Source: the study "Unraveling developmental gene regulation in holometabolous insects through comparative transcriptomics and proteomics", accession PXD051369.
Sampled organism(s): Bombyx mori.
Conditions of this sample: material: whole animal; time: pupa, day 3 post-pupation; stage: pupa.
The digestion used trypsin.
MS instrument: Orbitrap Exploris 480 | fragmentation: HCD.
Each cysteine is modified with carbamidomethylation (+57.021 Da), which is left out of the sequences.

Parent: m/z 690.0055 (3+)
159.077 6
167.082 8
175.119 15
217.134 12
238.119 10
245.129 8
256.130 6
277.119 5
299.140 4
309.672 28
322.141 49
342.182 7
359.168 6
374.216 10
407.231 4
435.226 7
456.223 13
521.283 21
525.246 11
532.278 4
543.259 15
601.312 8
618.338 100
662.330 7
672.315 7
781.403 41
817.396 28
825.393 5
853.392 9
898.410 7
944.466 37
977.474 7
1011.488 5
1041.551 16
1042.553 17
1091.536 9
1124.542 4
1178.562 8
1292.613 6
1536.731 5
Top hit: TGYLPPFNSFYYPFAQR
ID confidence: confident, 99%
Other possibilities: none found
Modifications: none
Chemical formula: C102H134N22O25
Error: +2.7 ppm
Share of listed intensity explained: 79%
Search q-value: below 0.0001
Residues whose order the peaks leave open: T1-G2, P6-F7, A15-Q16
Fragment matches:
b2: 159.08
y1: 175.12
internal-PF-CO: 217.13
internal-PF: 245.13
y5^2+: 309.67
b3: 322.14
internal-PPF: 342.18
y3: 374.22
a4: 407.23
b4: 435.23
internal-PPFN: 456.22
y4: 521.28
b5: 532.28
internal-PPFNS: 543.26
y5-NH3: 601.31
y5: 618.34
y6: 781.40
y13^2+: 817.40
y7: 944.47
b9: 977.47
y8: 1091.54
b10: 1124.54
y9: 1178.56
y10: 1292.61
y12: 1536.73